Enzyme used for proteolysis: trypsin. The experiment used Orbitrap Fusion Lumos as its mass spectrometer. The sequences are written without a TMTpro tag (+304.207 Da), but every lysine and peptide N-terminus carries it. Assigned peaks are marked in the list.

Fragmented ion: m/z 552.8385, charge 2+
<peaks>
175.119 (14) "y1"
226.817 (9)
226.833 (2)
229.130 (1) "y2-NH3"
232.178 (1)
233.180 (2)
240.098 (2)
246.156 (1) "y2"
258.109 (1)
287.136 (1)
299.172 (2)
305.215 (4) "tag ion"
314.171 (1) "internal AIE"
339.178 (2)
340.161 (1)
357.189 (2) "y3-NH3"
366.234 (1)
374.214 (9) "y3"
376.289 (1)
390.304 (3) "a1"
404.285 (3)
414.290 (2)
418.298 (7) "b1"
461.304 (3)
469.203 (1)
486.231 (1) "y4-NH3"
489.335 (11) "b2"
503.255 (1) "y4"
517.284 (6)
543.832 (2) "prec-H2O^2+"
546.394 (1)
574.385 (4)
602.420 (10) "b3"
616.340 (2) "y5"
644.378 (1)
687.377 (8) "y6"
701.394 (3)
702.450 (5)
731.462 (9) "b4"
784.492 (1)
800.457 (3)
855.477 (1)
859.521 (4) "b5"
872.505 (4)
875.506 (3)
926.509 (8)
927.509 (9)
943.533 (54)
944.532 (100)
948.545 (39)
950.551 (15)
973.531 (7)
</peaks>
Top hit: IAIEQAR (good, 95%)
Modifications: only the fixed ones | Calculated monoisotopic mass: 1103.6623 Da | Precursor error: +0.1 ppm | Bonds covered: 6 of 6 | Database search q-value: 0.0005 | Neutral mass: 1103.662 Da | Residues the ladder does not order: none